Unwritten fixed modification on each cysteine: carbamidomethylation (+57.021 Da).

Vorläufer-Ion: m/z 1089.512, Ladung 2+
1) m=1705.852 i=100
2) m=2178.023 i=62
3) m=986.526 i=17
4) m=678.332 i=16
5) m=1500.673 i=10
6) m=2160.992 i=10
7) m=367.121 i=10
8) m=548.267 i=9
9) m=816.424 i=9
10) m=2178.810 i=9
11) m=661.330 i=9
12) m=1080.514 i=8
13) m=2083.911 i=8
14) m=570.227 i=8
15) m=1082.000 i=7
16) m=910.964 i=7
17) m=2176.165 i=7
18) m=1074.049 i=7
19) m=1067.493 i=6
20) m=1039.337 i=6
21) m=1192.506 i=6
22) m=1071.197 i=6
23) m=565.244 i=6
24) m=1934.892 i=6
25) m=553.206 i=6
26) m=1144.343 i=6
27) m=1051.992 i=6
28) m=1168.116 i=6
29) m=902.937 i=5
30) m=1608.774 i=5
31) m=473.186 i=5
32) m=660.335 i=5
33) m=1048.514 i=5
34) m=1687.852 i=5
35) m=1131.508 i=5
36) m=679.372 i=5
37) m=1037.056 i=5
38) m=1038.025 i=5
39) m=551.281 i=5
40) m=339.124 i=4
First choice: GWNDPPQFSYGLQTQTGGPK (strong, 90%)
Mods: none | Molecular formula: C98H140N26O31 | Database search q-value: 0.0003 | Source protein: Steroid receptor RNA activator 1 (Sra1, Q80VJ2) | Measured neutral mass: 2177.009 Da
Ions assigned:
1) m=1705.852 i=100 <y16>
2) m=2178.023 i=62 <precursor>
3) m=986.526 i=17 <y10>
4) m=678.332 i=16 <?>
5) m=1500.673 i=10 <?>
6) m=2160.992 i=10 <?>
7) m=367.121 i=10 <?>
8) m=548.267 i=9 <?>
9) m=816.424 i=9 <y8>
10) m=2178.810 i=9 <?>
11) m=661.330 i=9 <?>
12) m=1080.514 i=8 <precursor-H2O++>
13) m=2083.911 i=8 <?>
14) m=570.227 i=8 <b5>
15) m=1082.000 i=7 <?>
16) m=910.964 i=7 <?>
17) m=2176.165 i=7 <?>
18) m=1074.049 i=7 <?>
19) m=1067.493 i=6 <?>
20) m=1039.337 i=6 <?>
21) m=1192.506 i=6 <b10>
22) m=1071.197 i=6 <?>
23) m=565.244 i=6 <?>
24) m=1934.892 i=6 <b18>
25) m=553.206 i=6 <b5-NH3>
26) m=1144.343 i=6 <?>
27) m=1051.992 i=6 <y19-H2O++>
28) m=1168.116 i=6 <?>
29) m=902.937 i=5 <?>
30) m=1608.774 i=5 <y15>
31) m=473.186 i=5 <b4>
32) m=660.335 i=5 <?>
33) m=1048.514 i=5 <?>
34) m=1687.852 i=5 <y16-H2O>
35) m=1131.508 i=5 <?>
36) m=679.372 i=5 <?>
37) m=1037.056 i=5 <?>
38) m=1038.025 i=5 <?>
39) m=551.281 i=5 <?>
40) m=339.124 i=4 <?>

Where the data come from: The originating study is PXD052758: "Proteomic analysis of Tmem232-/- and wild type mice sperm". This sample is of Mus musculus origin. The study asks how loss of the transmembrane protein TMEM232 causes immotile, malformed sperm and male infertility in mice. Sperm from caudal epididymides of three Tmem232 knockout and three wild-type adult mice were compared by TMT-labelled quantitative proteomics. The protease here was trypsin. Acquired on timsTOF Pro. Fragment m/z values are singly charged equivalents where a charge could be assigned, and as recorded otherwise.